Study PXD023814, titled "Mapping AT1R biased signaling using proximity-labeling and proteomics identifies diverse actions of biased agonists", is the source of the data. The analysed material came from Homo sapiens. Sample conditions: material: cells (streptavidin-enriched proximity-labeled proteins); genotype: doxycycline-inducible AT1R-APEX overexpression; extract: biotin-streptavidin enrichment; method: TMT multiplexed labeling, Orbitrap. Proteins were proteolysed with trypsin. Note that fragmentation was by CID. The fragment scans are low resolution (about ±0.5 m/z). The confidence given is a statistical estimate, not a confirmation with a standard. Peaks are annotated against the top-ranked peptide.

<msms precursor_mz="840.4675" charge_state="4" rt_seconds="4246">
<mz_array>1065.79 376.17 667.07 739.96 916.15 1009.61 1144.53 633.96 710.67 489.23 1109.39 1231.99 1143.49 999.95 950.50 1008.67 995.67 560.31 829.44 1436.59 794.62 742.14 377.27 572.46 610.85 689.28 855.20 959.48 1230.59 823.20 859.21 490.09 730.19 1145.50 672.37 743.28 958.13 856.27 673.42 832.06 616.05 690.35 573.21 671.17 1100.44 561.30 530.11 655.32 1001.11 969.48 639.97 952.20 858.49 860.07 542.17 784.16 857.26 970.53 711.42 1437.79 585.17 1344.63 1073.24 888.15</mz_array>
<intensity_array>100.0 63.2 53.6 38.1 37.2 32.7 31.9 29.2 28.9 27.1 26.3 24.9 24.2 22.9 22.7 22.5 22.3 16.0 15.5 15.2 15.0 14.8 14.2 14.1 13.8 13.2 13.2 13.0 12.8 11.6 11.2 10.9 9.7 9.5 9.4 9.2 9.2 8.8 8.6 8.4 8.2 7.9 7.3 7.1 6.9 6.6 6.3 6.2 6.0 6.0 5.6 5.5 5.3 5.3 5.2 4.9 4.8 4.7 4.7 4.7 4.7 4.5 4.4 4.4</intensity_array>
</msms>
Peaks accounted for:
ion	m/z
y1 +K[TMT6plex]	376.17
y2 +I	489.23
y3 +A	560.31
y4 +E	689.28
y8	1143.49
y8 2+	572.46
y9 +S	1230.59
b11 2+	730.19
b12 2+ +E	794.62
b13 2+ +E	859.21
b15 2+ +IS	959.48
b16 2+ +V	1008.67
y10 2+ or y4-NH3	672.37
y1 iso1	377.27
y2 iso1	490.09
y3 iso1	561.30
Leading candidate: [TMT6plex]-ISLHPIEDNPIEEISVLSPEDLEAIK[TMT6plex]
Estimated confidence: 90%
Modified residues: a TMT 6/10/11-plex tag on the N-terminus and a TMT 6/10/11-plex tag on K26
Chemical formula: C145[13C]8H250N32[15N]2O49
From protein: Structural maintenance of chromosomes protein 4 (SMC4, Q9NTJ3)
Position in protein: 1042-1067
Residues the ladder does not order: I1-I11, I14-S15, P19-L22